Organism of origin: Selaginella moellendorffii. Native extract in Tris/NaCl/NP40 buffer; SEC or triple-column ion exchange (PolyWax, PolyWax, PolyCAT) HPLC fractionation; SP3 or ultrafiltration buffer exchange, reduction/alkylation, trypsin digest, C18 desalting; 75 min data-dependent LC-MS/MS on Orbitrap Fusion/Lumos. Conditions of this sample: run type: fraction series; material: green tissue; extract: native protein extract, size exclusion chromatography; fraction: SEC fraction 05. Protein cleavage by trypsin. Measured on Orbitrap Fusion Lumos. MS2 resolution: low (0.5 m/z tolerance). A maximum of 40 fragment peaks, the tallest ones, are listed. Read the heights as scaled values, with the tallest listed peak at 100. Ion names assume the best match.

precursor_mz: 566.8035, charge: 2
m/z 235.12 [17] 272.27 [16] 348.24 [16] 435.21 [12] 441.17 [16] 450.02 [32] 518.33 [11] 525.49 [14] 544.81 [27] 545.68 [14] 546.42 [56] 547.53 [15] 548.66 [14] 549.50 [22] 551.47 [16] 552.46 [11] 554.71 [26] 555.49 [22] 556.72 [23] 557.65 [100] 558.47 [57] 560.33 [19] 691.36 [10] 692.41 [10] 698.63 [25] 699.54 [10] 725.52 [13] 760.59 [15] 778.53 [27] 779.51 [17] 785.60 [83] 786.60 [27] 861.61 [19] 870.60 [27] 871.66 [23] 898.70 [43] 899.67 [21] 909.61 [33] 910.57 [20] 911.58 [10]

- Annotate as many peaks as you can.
  272.27: y2+ +PR, 698.63: y6+, 785.60: y7+ +S, 898.70: y8+ +L, 450.02: y8++, 235.12: b2+ +AY, 348.24: b3+ +L, 760.59: b7+, 861.61: b8+ +T, 551.47: y5-H2O+, 546.42: b5-H2O+, 557.65: prec-H2O++, 547.53: b5-H2O+ isotope, 699.54: y6+ isotope, 786.60: y7+ isotope, 899.67: y8+ isotope

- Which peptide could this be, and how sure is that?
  {"AYLSEPVTPR": "very high, 99%"}

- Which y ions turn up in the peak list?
  y2, y6, y7 and y8.

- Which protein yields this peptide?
  NAD(P)-binding domain-containing protein (SELMODRAFT_175261, D8RXV5), residues 416 to 425.